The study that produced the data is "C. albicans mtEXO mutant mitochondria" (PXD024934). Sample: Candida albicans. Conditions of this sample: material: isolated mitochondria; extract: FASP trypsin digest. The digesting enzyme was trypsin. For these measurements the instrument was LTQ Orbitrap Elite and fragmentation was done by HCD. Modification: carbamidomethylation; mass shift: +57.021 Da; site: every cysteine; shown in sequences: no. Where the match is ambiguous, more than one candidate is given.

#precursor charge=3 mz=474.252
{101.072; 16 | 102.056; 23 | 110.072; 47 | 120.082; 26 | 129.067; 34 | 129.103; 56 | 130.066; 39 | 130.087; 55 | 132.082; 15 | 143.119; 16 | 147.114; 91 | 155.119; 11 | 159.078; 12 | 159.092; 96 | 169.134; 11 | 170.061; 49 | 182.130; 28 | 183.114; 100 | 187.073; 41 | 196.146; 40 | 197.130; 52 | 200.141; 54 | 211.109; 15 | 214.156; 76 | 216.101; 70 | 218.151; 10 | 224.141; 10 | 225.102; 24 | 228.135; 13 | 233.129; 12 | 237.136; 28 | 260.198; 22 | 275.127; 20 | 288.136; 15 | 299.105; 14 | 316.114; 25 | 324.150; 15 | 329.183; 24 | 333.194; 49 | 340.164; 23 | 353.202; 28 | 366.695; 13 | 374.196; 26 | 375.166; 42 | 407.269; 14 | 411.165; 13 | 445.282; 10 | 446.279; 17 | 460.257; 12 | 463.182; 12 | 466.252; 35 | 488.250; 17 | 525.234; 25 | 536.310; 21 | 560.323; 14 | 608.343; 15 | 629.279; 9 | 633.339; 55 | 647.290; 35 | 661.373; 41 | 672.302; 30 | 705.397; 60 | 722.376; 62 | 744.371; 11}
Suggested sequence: VHHSEGITNLWK
Conf.: 99%
Modifications: none | Matched intensity: 32% | Protein: Cytochrome c oxidase subunit (COX13, Q5ALV9) | Residues: 47-58 | Protein's organism: Candida albicans
Interpreted peaks: 159.09 -> imm. W | 147.11 -> y1 | 129.10 -> y1-H2O | 130.09 -> y1-NH3 | 333.19 -> y2 | 110.07 -> imm. H | 661.37 -> y5 | 647.29 -> b6 | 237.14 -> b2 | 374.20 -> b3 | 329.18 -> ITN internal | 102.06 -> imm. E | 446.28 -> y3 | 324.15 -> b6^2+ | 560.32 -> y4 | 411.17 -> HSEG internal | 629.28 -> b6-H2O